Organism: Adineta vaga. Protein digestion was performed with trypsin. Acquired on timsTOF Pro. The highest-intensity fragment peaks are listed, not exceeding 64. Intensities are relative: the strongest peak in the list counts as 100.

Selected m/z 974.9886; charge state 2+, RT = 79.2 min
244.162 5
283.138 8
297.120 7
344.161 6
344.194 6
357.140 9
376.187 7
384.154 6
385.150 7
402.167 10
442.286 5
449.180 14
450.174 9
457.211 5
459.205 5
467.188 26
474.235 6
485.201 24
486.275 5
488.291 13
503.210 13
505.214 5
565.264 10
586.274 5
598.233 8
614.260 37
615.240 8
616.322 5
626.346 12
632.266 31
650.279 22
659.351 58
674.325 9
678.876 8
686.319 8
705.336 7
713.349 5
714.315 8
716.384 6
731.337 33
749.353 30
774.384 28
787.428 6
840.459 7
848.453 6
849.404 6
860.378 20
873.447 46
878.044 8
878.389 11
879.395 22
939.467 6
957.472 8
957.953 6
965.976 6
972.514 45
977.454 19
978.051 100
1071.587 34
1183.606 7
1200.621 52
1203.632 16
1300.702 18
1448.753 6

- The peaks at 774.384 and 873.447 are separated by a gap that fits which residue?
  The gap comes to 99.063. The residue that fits is valine (V), residue mass 99.068.

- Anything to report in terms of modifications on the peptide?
  No reportable modification.

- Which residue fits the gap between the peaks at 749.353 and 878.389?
  The distance between the peaks is 129.036, which fits the residue mass of glutamate (E), 129.043.

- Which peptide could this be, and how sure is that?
  EGQSTFVEVVVDGNPFPK, probability 99%

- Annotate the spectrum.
  - 659.351: y6
- 1200.621: y11
- 873.447: y8
- 972.514: y9
- 1071.587: y10
- 731.337: b7-H2O
- 632.266: b6-H2O
- 749.353: b7
- 774.384: y7
- 485.201: b5-H2O
- 650.279: b6
- 860.378: b8-H2O
- 977.454: b9
- 503.210: b5
- 488.291: y4
- 878.389: b8
- 402.167: b4
- 376.187: internal FVE
- 1183.606: y11-NH3
- 297.120: b3-H2O
- 384.154: b4-H2O
- 965.976: precursor-H2O^2+
- 244.162: y2

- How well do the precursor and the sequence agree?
  m/z calculated: 974.9862. Resulting error: +2.5 ppm.

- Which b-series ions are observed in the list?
  b4, b5, b6, b7, b8 and b9.